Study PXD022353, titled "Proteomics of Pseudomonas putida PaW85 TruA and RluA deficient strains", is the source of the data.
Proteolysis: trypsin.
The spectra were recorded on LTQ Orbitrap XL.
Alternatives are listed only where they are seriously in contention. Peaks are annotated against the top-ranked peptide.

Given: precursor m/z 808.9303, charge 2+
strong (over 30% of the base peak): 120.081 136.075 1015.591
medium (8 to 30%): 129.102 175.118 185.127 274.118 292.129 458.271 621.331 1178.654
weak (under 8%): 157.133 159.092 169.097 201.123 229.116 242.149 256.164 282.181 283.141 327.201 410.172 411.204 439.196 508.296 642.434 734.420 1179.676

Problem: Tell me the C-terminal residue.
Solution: R, that is, arginine.

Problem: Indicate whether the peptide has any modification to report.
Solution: No, none.

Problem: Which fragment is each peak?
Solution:
| m/z | ion |
|---|---|
| 120.081 | imm. F |
| 136.075 | imm. Y |
| 157.133 | int AL-CO |
| 169.097 | int PA |
| 175.118 | y_1 |
| 185.127 | int AL |
| 274.118 | b_3-H2O |
| 282.181 | int PAL |
| 292.129 | b_3 |
| 411.204 | a_4 |
| 439.196 | b_4 |
| 458.271 | y_4 |
| 508.296 | y_9²⁺ |
| 621.331 | y_5 |
| 734.420 | y_6 |
| 1015.591 | y_9 |
| 1178.654 | y_10 |

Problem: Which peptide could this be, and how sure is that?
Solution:
- GSFFYPALLYPVSR (99%)

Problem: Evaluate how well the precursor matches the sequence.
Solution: Theoretical m/z = 808.9272, thus error = +3.8 ppm.